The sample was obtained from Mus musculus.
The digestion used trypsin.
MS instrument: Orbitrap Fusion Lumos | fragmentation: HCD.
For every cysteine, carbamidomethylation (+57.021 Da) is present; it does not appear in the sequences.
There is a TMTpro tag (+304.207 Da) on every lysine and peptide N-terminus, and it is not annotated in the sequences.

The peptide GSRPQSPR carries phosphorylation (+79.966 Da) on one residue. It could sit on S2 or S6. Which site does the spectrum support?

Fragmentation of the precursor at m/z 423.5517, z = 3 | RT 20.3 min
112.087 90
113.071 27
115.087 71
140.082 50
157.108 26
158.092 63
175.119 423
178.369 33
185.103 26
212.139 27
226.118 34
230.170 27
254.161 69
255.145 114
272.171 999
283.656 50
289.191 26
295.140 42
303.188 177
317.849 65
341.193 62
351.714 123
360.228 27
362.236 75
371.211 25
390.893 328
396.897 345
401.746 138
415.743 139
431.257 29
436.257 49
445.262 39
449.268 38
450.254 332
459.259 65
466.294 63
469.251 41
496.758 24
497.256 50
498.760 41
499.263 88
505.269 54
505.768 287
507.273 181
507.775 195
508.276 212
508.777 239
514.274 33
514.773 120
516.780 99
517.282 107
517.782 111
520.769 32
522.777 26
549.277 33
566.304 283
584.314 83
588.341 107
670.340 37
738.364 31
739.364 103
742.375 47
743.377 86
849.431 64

It is on S6, making the peptide GSRPQS(ph)PR. S6 accounts for b3²⁺ at 303.188, b4²⁺ at 351.714 and b5²⁺ at 415.743, which S2 cannot do.

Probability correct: 99%
What each peak is:
- 175.119: y1
- 272.171: y2
- 362.236: b1
- 449.268: b2
- 303.188: b3²⁺
- 351.714: b4²⁺
- 415.743: b5²⁺
- 157.108: y1-H2O
- 158.092: y1-NH3
- 254.161: y2-H2O
- 255.145: y2-NH3
- 341.193: y3-H3PO4
- 469.251: y4-H3PO4
- 566.304: y5-H3PO4
- 283.656: y5-H3PO4²⁺
- 431.257: b2-H2O
- 588.341: b3-NH3
- 450.254: b6-H3PO4²⁺
- 390.893: precursor-H3PO4³⁺
- 226.118: int(PQ)
- 112.087: immonium R-NH3